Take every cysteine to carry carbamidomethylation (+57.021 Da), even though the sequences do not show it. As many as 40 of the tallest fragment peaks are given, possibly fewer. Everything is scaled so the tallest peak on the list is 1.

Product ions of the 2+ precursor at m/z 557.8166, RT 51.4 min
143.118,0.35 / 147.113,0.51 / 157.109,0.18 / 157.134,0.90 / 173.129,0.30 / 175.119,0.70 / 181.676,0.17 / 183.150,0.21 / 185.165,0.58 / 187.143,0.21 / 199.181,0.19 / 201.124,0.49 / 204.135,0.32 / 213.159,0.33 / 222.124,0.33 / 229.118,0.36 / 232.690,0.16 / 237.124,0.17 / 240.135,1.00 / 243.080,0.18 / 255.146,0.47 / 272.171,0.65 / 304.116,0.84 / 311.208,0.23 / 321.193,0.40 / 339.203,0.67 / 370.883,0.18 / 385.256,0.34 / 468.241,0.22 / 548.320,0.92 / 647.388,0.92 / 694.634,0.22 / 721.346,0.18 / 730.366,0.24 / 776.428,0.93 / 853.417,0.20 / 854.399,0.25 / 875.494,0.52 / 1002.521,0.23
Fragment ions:
y1-H2O: 157.109
y1: 175.119
internal-VE-CO: 201.124
b2-H2O: 222.124
internal-VE: 229.118
b2: 240.135
y2-NH3: 255.146
y2: 272.171
a3: 311.208
b3-H2O: 321.193
b3: 339.203
y3: 385.256
b4: 468.241
y4: 548.320
y5: 647.388
y6: 776.428
y7: 875.494
Peptide: [Gln->pyro-Glu]-QKVEVYLPR
Assignment confidence: very strong
Modified residues: cyclisation to pyroglutamate on the N-terminus
Molecular formula: C52H83N13O14
Error: +0.4 ppm
Cleavages seen: 7 of 8
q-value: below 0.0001
Organism: Bos taurus
Order taken from the database: Q1-K2

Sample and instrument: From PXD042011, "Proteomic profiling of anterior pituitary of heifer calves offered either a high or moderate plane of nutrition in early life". The biological material was derived from Bos taurus. The study asks how an enhanced plane of nutrition in early life affects the anterior pituitary proteome of heifer calves. Calves were fed a high or moderate plane of nutrition from 3 to 21 weeks of age. Anterior pituitary tissue was then harvested for label-free proteomics. Sample conditions: material: anterior pituitary; treatment: high plane of nutrition; time: 21 weeks of age. Digestion: trypsin. Acquisition details: instrument Q Exactive HF, fragmentation HCD.